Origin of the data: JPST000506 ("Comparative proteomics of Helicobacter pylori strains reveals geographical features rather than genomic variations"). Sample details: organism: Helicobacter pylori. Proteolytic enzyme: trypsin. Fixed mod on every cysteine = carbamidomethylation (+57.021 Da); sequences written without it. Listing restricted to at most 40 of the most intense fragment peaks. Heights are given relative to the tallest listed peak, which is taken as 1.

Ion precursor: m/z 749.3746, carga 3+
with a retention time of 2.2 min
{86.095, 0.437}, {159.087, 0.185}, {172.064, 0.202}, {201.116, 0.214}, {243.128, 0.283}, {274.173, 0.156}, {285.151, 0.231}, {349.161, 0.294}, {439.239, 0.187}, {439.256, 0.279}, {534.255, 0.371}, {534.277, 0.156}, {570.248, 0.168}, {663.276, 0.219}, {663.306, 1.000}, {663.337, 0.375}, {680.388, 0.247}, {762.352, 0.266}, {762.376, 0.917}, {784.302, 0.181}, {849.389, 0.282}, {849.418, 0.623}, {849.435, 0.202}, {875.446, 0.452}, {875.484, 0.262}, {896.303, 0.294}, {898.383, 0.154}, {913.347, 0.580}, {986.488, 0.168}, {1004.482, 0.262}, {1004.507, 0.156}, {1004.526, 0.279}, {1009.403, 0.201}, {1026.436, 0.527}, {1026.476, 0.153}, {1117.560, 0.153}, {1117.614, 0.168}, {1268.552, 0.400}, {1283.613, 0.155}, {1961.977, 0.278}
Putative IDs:
1) GNIPILDIQYGNVWSNISDK, 60%
2) anything else, 40%
Explained peaks:
663.337 → y(6)
849.418 → y(7)
762.376 → y(13)^2+
1961.977 → y(17)
285.151 → b(3)
439.256 → internal-PILD
86.095 → Imm-L/I